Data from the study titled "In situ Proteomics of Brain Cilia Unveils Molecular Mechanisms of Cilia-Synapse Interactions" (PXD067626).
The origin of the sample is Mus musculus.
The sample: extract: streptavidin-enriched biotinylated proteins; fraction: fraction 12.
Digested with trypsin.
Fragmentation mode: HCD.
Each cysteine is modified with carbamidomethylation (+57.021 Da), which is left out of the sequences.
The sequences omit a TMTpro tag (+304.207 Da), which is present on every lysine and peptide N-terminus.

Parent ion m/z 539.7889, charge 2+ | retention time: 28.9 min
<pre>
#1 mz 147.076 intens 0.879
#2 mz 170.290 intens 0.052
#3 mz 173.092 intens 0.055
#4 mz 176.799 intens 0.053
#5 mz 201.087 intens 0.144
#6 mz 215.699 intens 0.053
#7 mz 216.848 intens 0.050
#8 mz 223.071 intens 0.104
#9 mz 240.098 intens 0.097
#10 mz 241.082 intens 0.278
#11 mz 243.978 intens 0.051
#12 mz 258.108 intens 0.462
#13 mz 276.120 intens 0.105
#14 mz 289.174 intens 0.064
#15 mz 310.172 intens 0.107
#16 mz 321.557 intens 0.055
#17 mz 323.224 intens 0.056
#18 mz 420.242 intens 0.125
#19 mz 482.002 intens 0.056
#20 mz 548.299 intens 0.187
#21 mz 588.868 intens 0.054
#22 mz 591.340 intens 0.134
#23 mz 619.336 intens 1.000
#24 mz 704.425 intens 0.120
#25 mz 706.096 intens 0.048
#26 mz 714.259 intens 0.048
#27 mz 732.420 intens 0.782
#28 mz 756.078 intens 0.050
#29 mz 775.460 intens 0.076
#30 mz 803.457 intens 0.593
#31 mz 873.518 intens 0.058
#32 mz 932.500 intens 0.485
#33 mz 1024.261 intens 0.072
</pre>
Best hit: DQALAEQ
Certainty: 0.99
PTMs: only the fixed ones
Theoretical neutral mass: 1077.5627 Da
Mass error: +0.5 ppm
Bond coverage: 6 of 6
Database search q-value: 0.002
Protein: Methylmalonyl-CoA mutase, mitochondrial (Mmut, P16332)
Location: 524-530
Termini: one end was not made by the enzyme
Residues whose order the peaks leave open: none
Assignments: 619.336 (b3), 147.076 (y1), 732.420 (b4), 803.457 (b5), 932.500 (b6), 258.108 (y2-H2O), 548.299 (b2), 201.087 (AE internal), 591.340 (a3), 420.242 (b1), 704.425 (a4), 276.120 (y2), 775.460 (a5), 173.092 (AE-CO internal)